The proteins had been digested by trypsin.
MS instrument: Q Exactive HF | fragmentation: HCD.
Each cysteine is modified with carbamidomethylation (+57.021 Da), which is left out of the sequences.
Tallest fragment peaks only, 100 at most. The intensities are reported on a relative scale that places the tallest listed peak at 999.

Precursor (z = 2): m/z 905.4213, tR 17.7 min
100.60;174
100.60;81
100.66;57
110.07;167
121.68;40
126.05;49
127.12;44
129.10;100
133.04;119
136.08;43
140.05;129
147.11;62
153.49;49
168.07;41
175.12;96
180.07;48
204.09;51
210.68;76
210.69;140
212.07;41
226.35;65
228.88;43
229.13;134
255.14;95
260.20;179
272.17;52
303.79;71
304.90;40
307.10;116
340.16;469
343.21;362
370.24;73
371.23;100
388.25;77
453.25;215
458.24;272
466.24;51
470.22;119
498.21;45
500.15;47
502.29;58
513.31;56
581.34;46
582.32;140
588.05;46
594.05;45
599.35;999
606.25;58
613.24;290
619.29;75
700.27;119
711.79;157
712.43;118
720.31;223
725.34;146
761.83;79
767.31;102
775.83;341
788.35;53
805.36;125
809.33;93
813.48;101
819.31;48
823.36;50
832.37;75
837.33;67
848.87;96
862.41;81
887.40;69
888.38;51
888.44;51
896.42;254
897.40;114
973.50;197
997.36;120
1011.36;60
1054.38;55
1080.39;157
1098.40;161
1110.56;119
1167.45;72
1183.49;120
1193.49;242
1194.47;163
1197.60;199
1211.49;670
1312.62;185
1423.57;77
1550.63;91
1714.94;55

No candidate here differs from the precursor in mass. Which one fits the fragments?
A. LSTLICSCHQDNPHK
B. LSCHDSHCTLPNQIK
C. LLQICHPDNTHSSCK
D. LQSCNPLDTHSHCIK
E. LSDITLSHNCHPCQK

The peptide is LSCHDSHCTLPNQIK (B). Matched fragment ions of the b and y series: 4 for A, 26 for B, 3 for C, 6 for D and 4 for E.

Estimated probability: 99%
Ions assigned: y5 = 599.35, b10 = 1211.49, internal-PNQ = 340.16, b13^2+ = 775.83, b5 = 613.24, parent-H2O^2+ = 896.42, b10-H2O = 1193.49, internal-LPNQ = 453.25, y10 = 1197.60, y8 = 973.50, y11 = 1312.62, y2 = 260.20, immonium H = 110.07, b9 = 1098.40, b12^2+ = 711.79, b9-H2O = 1080.39, y12^2+ = 725.34, y5-NH3 = 582.32, y13^2+ = 805.36, b8 = 997.36, a10 = 1183.49, y9 = 1110.56, b6 = 700.27, a4 = 470.22, immonium C(cam) = 133.04, y6 = 712.43, b13-NH3^2+ = 767.31, y7 = 813.48, y3-NH3 = 371.23, y1-H2O = 129.10, y14^2+ = 848.87, a7 = 809.33, b13 = 1550.63, y3 = 388.25, b14^2+ = 832.37, y3-H2O = 370.24, b7 = 837.33, y1 = 147.11, y4 = 502.29, b10^2+ = 606.25, b14-H2O^2+ = 823.36, b7-H2O = 819.31, internal-SCHD = 500.15, b4 = 498.21